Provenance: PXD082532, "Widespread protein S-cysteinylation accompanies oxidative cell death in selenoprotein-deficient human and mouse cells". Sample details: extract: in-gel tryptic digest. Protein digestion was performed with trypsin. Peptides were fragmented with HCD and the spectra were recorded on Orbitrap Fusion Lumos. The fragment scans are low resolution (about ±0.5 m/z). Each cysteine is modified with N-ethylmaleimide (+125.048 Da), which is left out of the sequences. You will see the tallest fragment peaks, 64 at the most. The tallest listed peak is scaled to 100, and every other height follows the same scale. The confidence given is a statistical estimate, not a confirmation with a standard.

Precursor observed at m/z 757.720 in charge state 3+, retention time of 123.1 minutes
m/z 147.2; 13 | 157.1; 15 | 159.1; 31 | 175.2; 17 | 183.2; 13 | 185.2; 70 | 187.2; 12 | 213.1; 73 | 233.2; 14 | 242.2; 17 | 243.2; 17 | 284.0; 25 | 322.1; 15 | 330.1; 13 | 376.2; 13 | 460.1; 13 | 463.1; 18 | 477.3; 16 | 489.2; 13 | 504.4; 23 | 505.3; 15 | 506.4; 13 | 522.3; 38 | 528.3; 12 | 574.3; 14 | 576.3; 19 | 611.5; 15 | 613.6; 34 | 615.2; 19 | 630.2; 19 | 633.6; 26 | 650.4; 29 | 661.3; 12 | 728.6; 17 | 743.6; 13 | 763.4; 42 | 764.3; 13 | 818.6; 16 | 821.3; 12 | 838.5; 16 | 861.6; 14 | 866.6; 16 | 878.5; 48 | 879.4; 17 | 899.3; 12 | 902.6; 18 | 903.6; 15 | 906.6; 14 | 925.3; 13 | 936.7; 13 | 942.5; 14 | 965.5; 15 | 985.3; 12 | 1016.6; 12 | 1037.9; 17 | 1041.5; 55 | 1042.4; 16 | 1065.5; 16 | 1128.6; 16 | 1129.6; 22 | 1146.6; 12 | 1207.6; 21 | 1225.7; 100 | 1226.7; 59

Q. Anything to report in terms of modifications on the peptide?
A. No, there is none to report.

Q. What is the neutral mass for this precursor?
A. Evaluating 3 × (m/z − 1.00728) gives 2270.138 Da.

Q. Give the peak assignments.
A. y1-H2O = 157.1; Imm-W = 159.1; y1 = 175.2; a2 = 185.2; b2 = 213.1; y2 = 322.1; y4 = 522.3; y10 2+ = 613.6; y5 = 650.4; y6 = 763.4; y6 isotope = 764.3; b15-H2O 2+ = 866.6; y7 = 878.5; y7 isotope = 879.4; y8 = 1041.5; y8 isotope = 1042.4; y9 = 1128.6; y10-H2O = 1207.6; y10 = 1225.7; y10 isotope = 1226.7

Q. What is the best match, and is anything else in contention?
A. {"VIIFDASWNPSYDIQSIFR": 0.99}